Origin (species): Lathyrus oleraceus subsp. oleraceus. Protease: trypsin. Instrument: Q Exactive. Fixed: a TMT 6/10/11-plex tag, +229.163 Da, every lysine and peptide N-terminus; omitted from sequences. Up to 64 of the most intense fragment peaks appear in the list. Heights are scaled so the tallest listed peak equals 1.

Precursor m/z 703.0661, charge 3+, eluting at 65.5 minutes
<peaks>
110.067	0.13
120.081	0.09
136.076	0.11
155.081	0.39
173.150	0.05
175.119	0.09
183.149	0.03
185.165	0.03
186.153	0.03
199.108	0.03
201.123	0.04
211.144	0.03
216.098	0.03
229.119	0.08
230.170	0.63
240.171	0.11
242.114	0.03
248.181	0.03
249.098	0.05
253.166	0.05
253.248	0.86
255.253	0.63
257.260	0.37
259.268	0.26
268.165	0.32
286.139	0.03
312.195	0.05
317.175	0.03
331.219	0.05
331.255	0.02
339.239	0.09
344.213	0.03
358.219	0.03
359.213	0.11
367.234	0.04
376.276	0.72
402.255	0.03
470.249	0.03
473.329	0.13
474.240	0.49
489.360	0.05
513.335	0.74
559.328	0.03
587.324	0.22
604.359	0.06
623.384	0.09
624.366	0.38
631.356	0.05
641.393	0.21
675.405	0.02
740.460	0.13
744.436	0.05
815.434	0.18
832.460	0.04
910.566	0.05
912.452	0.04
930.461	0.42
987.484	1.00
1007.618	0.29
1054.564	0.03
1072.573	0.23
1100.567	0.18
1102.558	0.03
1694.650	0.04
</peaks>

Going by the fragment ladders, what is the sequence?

A precursor at m/z 703.0661 with charge 3+ means a neutral mass of 2106.176 Da.

y ions in order from the C-terminus, measured from water plus a proton (19.018):
y1 376.276: +357.258 = K(+229.16)
y2 513.335: +137.059 = H
y3 641.393: +128.058 = Q
y4 740.460: +99.067 = V
y6 910.566: +170.106 = a gap (could be A + V, or G + L/I, in either order)
y7 1007.618: +97.052 = P
What is left from the last y ion to MH+: 1099.57 = residues left unassigned

b ladder from the N-terminus, baseline proton = 1.007:
b1 359.213: +358.206 = E with the terminal +229.16
b2 474.240: +115.027 = D
b3 587.324: +113.084 = L/I
b5 815.434: +228.110 = a gap (could be D + L/I, or E + V, or M + P, in either order)
b6 930.461: +115.027 = D
b7 987.484: +57.023 = G
b8 1100.567: +113.083 = L/I

Reading, N- to C-terminus: EDL[gap 228.110]DGLP[gap 170.106]VQHK (unresolved stretches are given as masses). Leu and Ile weigh the same, so both are written L.

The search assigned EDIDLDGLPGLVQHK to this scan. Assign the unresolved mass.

228.110 = DL (calculated 228.111)
170.106 = GL (calculated 170.106)
The whole peptide comes to 2106.173 Da, against 2106.176 measured.

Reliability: very strong, 99%
Labelled peaks: 155.08 -> int PG; 183.15 -> int LP-CO; 201.12 -> int DI-CO; 211.14 -> int LP; 229.12 -> int DI; 230.17 -> whole tag; 268.17 -> int GLP; 286.14 -> int LDG; 331.22 -> a1; 359.21 -> b1; 367.23 -> int PGLV; 376.28 -> y1; 474.24 -> b2; 513.34 -> y2; 559.33 -> a3; 587.32 -> b3; 623.38 -> y3-H2O; 624.37 -> y3-NH3; 641.39 -> y3; 740.46 -> y4; 815.43 -> b5; 910.57 -> y6; 912.45 -> b6-H2O; 930.46 -> b6; 987.48 -> b7; 1007.62 -> y7; 1072.57 -> a8; 1100.57 -> b8